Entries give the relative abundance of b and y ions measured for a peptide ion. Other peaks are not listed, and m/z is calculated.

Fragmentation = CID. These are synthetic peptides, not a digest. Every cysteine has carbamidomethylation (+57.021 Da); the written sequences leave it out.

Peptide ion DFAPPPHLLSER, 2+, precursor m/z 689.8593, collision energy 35
263.10:4 = b2, 304.16:1 = y2, 334.14:3 = b3, 377.71:1 = y6^2, 381.68:1 = b7^2, 391.19:1 = y3, 426.24:8 = y7^2, 431.19:2 = b4, 474.77:11 = y8^2, 494.77:1 = b9^2
504.28:4 = y4, 523.29:100 = y9^2, 528.25:1 = b5, 538.28:1 = b10^2, 558.81:9 = y10^2, 602.80:1 = b11^2, 617.36:3 = y5, 625.30:2 = b6, 632.35:7 = y11^2, 754.42:1 = y6
762.36:1 = b7, 851.47:5 = y7, 875.44:2 = b8, 948.53:13 = y8, 988.53:1 = b9, 1045.58:20 = y9, 1075.56:1 = b10, 1116.62:1 = y10, 1204.60:1 = b11, 1263.68:1 = y11

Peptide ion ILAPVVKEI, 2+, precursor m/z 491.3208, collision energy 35
227.18:54 = b2, 261.14:1 = y2, 294.19:1 = y5^2, 298.21:42 = b3, 342.72:15 = y6^2, 361.25:1 = b7^2, 378.24:36 = y7^2, 389.24:7 = y3, 395.27:1 = b4, 425.77:8 = b8^2
434.78:2 = y8^2, 494.33:1 = b5, 587.38:2 = y5, 593.40:7 = b6, 684.43:100 = y6, 721.50:4 = b7, 755.47:78 = y7, 850.54:9 = b8, 868.55:3 = y8

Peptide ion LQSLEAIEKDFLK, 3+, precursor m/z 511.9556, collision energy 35
147.11:1 = y1, 204.14:1 = y3^2, 242.15:86 = b2, 260.20:2 = y2, 325.70:3 = y5^2, 329.18:7 = b3, 390.22:4 = y6^2, 407.27:28 = y3, 442.27:2 = b4, 446.76:5 = y7^2
482.28:36 = y8^2, 506.79:1 = b9^2, 522.29:5 = y4, 546.80:22 = y9^2, 564.30:14 = b10^2, 571.31:4 = b5, 603.34:33 = y10^2, 637.83:42 = b11^2, 642.35:3 = b6, 650.39:8 = y5
694.38:16 = b12^2, 710.89:100 = y12^2, 755.43:4 = b7, 779.43:9 = y6, 884.47:1 = b8, 892.51:3 = y7, 963.55:3 = y8, 1012.57:1 = b9, 1092.59:1 = y9, 1127.59:1 = b10
1205.68:1 = y10, 1274.66:1 = b11, 1292.71:1 = y11

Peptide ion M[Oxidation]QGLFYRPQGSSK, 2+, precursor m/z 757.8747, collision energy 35
234.14:8 = y2, 276.10:21 = b2, 302.16:4 = y6^2, 321.18:6 = y3, 333.12:37 = b3, 378.20:14 = y4, 380.21:3 = y7^2, 446.21:25 = b4, 505.25:1 = b8^2, 506.26:5 = y5
535.27:7 = y9^2, 569.28:10 = b9^2, 591.82:9 = y10^2, 593.28:65 = b5, 597.79:11 = b10^2, 603.31:76 = y6, 620.33:54 = y11^2, 684.36:23 = y12^2, 684.82:23 = b12^2, 912.44:67 = b7
922.47:93 = y8, 1009.49:3 = b8, 1069.54:100 = y9, 1137.55:18 = b9, 1182.63:15 = y10, 1194.57:11 = b10, 1239.65:52 = y11, 1281.60:14 = b11, 1367.71:2 = y12, 1368.64:7 = b12

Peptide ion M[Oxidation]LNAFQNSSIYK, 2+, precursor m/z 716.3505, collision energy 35
261.13:27 = b2, 310.18:25 = y2, 356.19:1 = y6^2, 375.17:18 = b3, 423.26:8 = y3, 446.21:35 = b4, 493.75:1 = y8^2, 510.29:21 = y4, 529.27:8 = y9^2, 586.29:9 = y10^2
593.28:21 = b5, 597.32:23 = y5, 642.83:4 = y11^2, 711.37:12 = y6, 721.33:2 = b6, 835.38:10 = b7, 839.43:67 = y7, 922.41:7 = b8, 986.49:100 = y8, 1009.44:4 = b9
1057.53:60 = y9, 1122.52:22 = b10, 1171.57:90 = y10, 1284.66:5 = y11, 1285.59:15 = b11

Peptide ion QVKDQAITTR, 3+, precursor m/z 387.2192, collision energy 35
175.12:4 = y1, 178.62:1 = b3^2, 189.11:3 = y3^2, 228.13:2 = b2, 245.65:16 = y4^2, 276.17:10 = y2, 281.17:2 = y5^2, 300.16:1 = b5^2, 335.68:8 = b6^2, 345.20:3 = y6^2
356.23:1 = b3, 377.21:100 = y3, 392.22:9 = b7^2, 402.71:1 = y7^2, 442.75:1 = b8^2, 466.76:15 = y8^2, 471.26:2 = b4, 490.30:49 = y4, 493.27:1 = b9^2, 516.30:3 = y9^2
561.34:10 = y5, 599.31:1 = b5, 670.35:7 = b6, 689.39:1 = y6, 783.44:1 = b7, 804.42:1 = y7, 884.48:1 = b8